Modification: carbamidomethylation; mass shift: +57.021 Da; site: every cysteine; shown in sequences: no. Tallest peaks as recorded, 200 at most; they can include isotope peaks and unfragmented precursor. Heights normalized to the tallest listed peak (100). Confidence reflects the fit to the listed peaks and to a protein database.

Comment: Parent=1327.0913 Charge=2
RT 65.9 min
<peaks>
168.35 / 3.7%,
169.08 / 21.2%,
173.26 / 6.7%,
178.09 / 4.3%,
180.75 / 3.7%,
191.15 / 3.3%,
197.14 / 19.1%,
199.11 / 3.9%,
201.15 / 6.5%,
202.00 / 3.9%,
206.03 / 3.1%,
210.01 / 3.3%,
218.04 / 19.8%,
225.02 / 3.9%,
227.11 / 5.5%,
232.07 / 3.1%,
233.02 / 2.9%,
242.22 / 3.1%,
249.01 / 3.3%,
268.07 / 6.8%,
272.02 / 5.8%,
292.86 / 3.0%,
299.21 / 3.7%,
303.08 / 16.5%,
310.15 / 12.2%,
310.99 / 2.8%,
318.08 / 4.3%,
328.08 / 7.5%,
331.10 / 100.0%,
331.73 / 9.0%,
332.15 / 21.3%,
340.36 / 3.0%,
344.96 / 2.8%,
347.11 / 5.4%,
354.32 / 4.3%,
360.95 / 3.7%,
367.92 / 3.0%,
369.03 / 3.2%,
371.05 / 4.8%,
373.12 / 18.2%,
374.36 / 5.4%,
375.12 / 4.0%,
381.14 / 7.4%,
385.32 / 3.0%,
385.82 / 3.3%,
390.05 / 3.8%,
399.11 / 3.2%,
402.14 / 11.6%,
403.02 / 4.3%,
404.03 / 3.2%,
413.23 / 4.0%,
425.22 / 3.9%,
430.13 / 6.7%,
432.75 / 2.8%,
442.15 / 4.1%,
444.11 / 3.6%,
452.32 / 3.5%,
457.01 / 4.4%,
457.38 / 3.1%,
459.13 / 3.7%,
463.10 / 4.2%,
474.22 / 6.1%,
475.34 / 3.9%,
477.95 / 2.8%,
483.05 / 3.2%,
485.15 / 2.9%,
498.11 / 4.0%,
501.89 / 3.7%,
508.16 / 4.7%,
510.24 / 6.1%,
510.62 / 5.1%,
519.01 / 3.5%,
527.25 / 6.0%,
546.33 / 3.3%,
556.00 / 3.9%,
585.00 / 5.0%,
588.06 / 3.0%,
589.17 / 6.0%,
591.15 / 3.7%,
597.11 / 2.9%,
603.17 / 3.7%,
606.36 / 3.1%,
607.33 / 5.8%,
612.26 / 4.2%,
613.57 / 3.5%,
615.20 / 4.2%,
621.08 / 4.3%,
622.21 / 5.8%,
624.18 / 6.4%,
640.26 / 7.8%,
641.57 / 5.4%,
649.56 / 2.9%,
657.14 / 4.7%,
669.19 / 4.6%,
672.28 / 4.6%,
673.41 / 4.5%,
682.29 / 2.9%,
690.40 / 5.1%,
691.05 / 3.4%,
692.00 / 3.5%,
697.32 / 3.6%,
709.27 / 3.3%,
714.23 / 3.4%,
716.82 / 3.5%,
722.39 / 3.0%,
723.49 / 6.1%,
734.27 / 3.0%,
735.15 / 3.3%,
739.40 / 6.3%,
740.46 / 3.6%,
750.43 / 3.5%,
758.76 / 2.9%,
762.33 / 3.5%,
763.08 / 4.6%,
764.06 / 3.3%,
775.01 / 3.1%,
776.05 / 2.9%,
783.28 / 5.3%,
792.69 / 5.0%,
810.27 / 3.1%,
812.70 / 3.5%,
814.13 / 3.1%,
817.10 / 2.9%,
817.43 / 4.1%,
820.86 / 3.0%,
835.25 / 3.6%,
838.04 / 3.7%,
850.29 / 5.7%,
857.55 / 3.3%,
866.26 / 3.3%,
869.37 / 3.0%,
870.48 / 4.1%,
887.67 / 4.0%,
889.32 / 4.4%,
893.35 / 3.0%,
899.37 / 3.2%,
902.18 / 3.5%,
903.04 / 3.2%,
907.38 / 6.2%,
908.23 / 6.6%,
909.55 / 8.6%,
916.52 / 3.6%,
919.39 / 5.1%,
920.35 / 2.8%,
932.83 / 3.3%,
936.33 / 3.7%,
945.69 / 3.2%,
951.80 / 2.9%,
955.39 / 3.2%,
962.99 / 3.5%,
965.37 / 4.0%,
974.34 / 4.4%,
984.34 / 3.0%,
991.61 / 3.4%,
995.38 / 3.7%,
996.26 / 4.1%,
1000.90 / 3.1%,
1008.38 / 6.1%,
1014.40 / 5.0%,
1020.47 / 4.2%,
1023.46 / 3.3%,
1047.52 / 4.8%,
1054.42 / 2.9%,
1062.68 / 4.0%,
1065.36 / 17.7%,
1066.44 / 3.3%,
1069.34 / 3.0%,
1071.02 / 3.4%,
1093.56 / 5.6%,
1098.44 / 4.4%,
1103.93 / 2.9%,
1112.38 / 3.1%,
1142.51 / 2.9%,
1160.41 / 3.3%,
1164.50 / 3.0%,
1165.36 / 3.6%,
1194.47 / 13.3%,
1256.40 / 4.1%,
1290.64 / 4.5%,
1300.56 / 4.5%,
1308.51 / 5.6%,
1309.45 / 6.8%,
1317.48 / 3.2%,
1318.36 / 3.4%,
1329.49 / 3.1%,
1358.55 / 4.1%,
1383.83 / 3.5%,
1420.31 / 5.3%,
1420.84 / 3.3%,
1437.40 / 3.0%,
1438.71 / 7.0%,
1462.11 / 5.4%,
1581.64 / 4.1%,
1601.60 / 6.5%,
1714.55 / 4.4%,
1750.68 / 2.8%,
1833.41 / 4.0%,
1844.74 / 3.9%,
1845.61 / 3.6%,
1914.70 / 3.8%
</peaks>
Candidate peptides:
- CGLVPVLAENYENEGTGCTDTPEK (98%)
PTMs: only the fixed ones
Formula: C110H173N29O43S2
Precursor error: -0.1 ppm
Cleavages seen: 14 of 23
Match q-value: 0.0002
Fragment ions: b2 218.04, a3 303.08, b3 331.10, y3 373.12, a4 402.14, b4 430.13, y4 474.22, b5 527.25, y5 589.17, y6-H2O 672.28, b7 739.40, b7 M+1 740.46, y7 850.29, y8-H2O 889.32, y8 907.38, y9 1008.38, y10 1065.36, y10 M+1 1066.44, y11 1194.47, y12 1308.51, y17 1914.70

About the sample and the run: The proteins underwent trypsin digestion. The fragments were produced by HCD. Low-resolution MS/MS; allow 0.5 m/z on fragment masses.